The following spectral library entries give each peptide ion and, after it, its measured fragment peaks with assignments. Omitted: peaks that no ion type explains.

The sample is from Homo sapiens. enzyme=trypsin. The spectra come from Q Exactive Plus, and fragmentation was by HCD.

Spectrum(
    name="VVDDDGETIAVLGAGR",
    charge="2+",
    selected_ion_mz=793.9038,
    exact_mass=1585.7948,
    ms2={
    1043.58: (4293, "y11"),
    857.52: (5609, "y9"),
    756.47: (3243, "y8"),
    643.39: (7145, "y7"),
    572.35: (2797, "y6"),
    544.22: (568, "b5"),
    473.28: (5048, "y5"),
    445.16: (714, "int(VDDD)"),
    360.20: (4418, "y4"),
    346.09: (899, "int(DDD)"),
    330.13: (626, "int(VDD)"),
    314.17: (1104, "b3"),
    303.18: (860, "y3"),
    302.10: (478, "int(DGE)"),
    242.15: (698, "int(LGA)"),
    232.14: (1040, "y2"),
    231.06: (687, "int(DD)"),
    199.14: (4018, "b2"),
    175.12: (2523, "y1"),
    171.15: (10000, "a2"),
    129.07: (650, "int(GA)"),
    102.06: (513, "immonium E")
}
)
Estimated confidence: 99%

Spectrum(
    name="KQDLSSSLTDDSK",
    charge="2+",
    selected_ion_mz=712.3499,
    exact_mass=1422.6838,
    ms2={
    1295.60: (1125, "y12"),
    1278.57: (1491, "y12-NH3"),
    1277.58: (630, "b12"),
    1190.55: (1083, "b11"),
    1167.54: (3511, "y11"),
    1149.53: (486, "y11-H2O"),
    1075.53: (490, "b10"),
    1052.51: (1471, "y10"),
    939.43: (3176, "y9"),
    921.42: (483, "y9-H2O"),
    859.45: (487, "b8"),
    852.40: (1918, "y8"),
    765.36: (1348, "y7"),
    703.84: (893, "p-NH3^2"),
    703.34: (715, "p-H2O^2"),
    678.33: (796, "y6"),
    565.24: (2328, "y5"),
    485.27: (566, "b4"),
    464.20: (1495, "y4"),
    372.19: (1022, "b3"),
    357.18: (1142, "int(QDL)"),
    355.16: (664, "b3-NH3"),
    349.17: (1717, "y3"),
    257.16: (958, "b2"),
    244.09: (1658, "int(QD)"),
    240.13: (1759, "b2-NH3"),
    239.15: (1528, "b2-H2O"),
    234.14: (5131, "y2"),
    216.13: (753, "y2-H2O"),
    147.11: (2258, "y1"),
    130.09: (1376, "y1-NH3"),
    129.10: (10000, "y1-H2O"),
    101.11: (703, "a1"),
    101.07: (1359, "immonium Q")
}
)
Estimated confidence: 99%

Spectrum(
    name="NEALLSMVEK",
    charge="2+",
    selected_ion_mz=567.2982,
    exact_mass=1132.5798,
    ms2={
    890.50: (5273, "y8"),
    819.46: (3901, "y7"),
    706.38: (7993, "y6"),
    593.30: (8071, "y5"),
    524.27: (1061, "b5-NH3"),
    506.26: (1914, "y4"),
    375.22: (2302, "y3"),
    318.15: (1312, "int(SMV)"),
    315.13: (6899, "b3"),
    298.10: (1376, "b3-NH3"),
    276.16: (1755, "y2"),
    258.14: (1855, "y2-H2O"),
    244.09: (10000, "b2"),
    227.07: (1083, "b2-NH3"),
    226.08: (2676, "b2-H2O"),
    219.08: (1406, "int(SM)"),
    216.10: (5479, "a2"),
    201.12: (1077, "int(LS)"),
    185.13: (1044, "int(AL)"),
    173.13: (1501, "int(LS-CO)"),
    157.13: (1412, "int(AL-CO)"),
    147.11: (3369, "y1"),
    130.09: (2224, "y1-NH3"),
    129.10: (5063, "y1-H2O"),
    102.05: (4880, "immonium E")
}
)
Estimated confidence: 99%

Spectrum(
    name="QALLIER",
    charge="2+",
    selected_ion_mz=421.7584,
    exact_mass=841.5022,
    ms2={
    714.45: (2218, "y6"),
    650.39: (266, "b6-H2O"),
    643.41: (9263, "y5"),
    626.39: (240, "y5-NH3"),
    530.33: (9873, "y4"),
    521.34: (465, "b5-H2O"),
    513.30: (337, "y4-NH3"),
    417.25: (10000, "y3"),
    412.75: (5679, "p-H2O^2"),
    408.26: (1383, "b4-H2O"),
    400.22: (927, "y3-NH3"),
    313.19: (720, "b3"),
    304.16: (3894, "y2"),
    298.21: (220, "int(ALL)"),
    296.16: (994, "b3-NH3"),
    295.18: (1949, "b3-H2O"),
    287.13: (1509, "y2-NH3"),
    286.15: (294, "y2-H2O"),
    243.13: (778, "int(IE)"),
    227.18: (1310, "int(LL)"),
    215.14: (375, "int(IE-CO)"),
    200.10: (1042, "b2"),
    199.18: (2050, "int(LL-CO)"),
    185.13: (201, "int(AL)"),
    183.08: (928, "b2-NH3"),
    182.09: (5464, "b2-H2O"),
    175.12: (7729, "y1"),
    172.11: (2040, "a2"),
    158.09: (758, "y1-NH3"),
    157.13: (281, "int(AL-CO)"),
    112.09: (519, "immonium R-NH3"),
    102.06: (778, "immonium E"),
    101.07: (769, "a1")
}
)
Estimated confidence: 99%